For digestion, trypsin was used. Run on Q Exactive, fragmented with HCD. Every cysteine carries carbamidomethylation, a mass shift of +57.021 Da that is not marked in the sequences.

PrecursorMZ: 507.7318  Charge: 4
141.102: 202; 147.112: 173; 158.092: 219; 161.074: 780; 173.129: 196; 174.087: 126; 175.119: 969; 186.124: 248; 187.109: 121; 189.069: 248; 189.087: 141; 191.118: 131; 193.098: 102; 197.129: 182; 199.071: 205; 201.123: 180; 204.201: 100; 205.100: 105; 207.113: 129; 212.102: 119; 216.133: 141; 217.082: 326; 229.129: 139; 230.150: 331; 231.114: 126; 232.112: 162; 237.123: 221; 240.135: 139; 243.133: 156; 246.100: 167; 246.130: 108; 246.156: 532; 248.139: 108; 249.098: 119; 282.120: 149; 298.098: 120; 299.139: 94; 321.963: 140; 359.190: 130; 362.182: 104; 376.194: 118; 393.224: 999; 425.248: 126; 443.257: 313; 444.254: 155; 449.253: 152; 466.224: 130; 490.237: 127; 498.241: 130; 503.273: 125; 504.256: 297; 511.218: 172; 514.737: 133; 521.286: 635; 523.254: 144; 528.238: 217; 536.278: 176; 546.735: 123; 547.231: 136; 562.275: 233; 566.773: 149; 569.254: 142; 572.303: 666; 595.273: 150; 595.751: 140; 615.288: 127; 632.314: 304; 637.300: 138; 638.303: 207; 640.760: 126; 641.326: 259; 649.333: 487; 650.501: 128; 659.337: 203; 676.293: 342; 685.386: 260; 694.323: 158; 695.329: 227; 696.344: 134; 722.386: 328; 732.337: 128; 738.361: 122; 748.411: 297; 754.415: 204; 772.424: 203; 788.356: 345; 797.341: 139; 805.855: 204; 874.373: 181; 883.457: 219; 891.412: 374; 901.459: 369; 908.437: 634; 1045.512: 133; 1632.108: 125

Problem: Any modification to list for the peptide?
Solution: No modifications to list.

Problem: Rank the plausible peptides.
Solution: {"GMTKEEYGSHCVQQFAR": "99%"}

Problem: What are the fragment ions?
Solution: 175.119 y1 | 246.156 y2 | 393.224 y3 | 521.286 y4 | 649.333 y5 | 748.411 y6 | 908.437 y7 | 1045.512 y8 | 523.254 y8(2+) | 566.773 y9(2+) | 595.273 y10(2+) | 805.855 y13(2+) | 189.069 b2 | 676.293 b6 | 640.760 b11(2+) | 158.092 y1-NH3 | 229.129 y2-NH3 | 376.194 y3-NH3 | 503.273 y4-H2O | 504.256 y4-NH3 | 632.314 y5-NH3 | 891.412 y7-NH3 | 514.737 y8-NH3(2+) | 732.337 y12-H2O(2+) | 797.341 y13-NH3(2+) | 161.074 a2 | 230.150 int TK | 282.120 int GSH | 298.098 int HC | 359.190 int TKE

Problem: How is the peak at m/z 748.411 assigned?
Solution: That peak, m/z 748.411, is y6: the last 6 residues (VQQFAR), charge 1+.

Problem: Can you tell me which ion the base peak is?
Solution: m/z 393.224 is identified as y3, representing the last 3 residues (FAR), charge 1+.